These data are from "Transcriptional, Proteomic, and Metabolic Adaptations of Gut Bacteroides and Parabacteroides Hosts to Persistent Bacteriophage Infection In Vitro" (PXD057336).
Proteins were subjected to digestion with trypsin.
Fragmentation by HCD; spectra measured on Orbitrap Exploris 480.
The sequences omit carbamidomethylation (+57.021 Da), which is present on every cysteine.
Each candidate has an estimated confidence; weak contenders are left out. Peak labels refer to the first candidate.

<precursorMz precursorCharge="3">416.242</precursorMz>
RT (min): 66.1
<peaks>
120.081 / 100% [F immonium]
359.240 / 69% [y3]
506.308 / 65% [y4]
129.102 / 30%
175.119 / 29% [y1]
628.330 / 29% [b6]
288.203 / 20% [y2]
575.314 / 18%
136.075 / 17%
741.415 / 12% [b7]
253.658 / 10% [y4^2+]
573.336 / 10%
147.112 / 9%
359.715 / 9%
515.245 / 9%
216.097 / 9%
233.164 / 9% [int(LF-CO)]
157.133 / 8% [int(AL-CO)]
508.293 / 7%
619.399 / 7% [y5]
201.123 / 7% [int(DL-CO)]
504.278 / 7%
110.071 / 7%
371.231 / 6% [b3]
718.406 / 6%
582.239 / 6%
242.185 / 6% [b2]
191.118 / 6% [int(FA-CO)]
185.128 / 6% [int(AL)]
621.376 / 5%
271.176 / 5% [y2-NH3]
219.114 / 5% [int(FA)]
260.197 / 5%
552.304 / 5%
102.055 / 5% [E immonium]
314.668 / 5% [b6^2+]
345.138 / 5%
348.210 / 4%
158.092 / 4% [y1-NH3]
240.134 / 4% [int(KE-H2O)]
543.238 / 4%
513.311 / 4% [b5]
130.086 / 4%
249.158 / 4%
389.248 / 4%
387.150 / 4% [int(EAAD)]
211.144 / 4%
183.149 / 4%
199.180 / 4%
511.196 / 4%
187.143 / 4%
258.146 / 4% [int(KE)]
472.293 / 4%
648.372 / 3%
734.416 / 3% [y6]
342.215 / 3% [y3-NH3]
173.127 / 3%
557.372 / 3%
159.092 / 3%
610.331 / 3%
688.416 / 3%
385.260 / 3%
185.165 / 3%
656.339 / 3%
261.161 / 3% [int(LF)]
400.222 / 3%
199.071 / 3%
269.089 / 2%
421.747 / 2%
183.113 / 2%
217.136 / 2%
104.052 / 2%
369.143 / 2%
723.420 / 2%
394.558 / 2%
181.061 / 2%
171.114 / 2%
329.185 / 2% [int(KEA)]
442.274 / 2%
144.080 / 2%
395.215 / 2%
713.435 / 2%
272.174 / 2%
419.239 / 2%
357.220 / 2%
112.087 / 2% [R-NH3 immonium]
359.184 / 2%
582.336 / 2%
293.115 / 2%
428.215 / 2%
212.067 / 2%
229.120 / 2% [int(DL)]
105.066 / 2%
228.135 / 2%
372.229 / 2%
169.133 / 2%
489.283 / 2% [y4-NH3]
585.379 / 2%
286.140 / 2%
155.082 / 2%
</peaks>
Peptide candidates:
1. IKEAADLFALR, probability 0.98
PTMs: none; Calculated mass: 1245.7081 Da; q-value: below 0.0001; Protein: DNA mismatch repair protein MutL (mutL, A0AAQ0LJI0); Residues: 82-92